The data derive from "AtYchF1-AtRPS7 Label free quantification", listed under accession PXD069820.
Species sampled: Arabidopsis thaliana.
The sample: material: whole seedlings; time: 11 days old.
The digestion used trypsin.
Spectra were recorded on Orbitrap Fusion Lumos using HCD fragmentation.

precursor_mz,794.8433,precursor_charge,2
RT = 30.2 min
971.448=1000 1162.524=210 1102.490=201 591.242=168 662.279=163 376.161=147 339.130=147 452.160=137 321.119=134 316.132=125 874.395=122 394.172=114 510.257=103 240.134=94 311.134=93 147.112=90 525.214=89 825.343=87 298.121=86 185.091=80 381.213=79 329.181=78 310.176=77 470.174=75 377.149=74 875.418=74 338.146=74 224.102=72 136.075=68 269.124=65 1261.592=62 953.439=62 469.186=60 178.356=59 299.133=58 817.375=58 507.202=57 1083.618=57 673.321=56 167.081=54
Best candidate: NGPSMMPGGSYEAYK, 0.99
Modifications: none
Formula: C68H101N17O23S2
Theoretical neutral mass: 1587.6698 Da
Precursor mass error: +1.4 ppm
Share of listed intensity explained: 62%
Bonds covered: 10 of 14
From protein: 6-phosphogluconate dehydrogenase, decarboxylating 2 (PGD2, Q9FWA3)
Species: Arabidopsis thaliana
Measured neutral mass: 1587.672 Da
Peak identities:
* 136.075 = Imm-Y
* 147.112 = y1
* 167.081 = int(PS-H2O)
* 185.091 = int(PS)
* 269.124 = b3
* 298.121 = int(PSM-H2O)
* 299.133 = int(PGGS)
* 310.176 = y2
* 316.132 = int(PSM)
* 338.146 = b4-H2O
* 339.130 = b4-NH3
* 381.213 = y3
* 469.186 = b5-H2O
* 470.174 = b5-NH3
* 510.257 = y4
* 591.242 = int(PGGSYE)
* 673.321 = y5
* 817.375 = y7
* 874.395 = y8
* 953.439 = y9-H2O
* 971.448 = y9
* 1102.490 = y10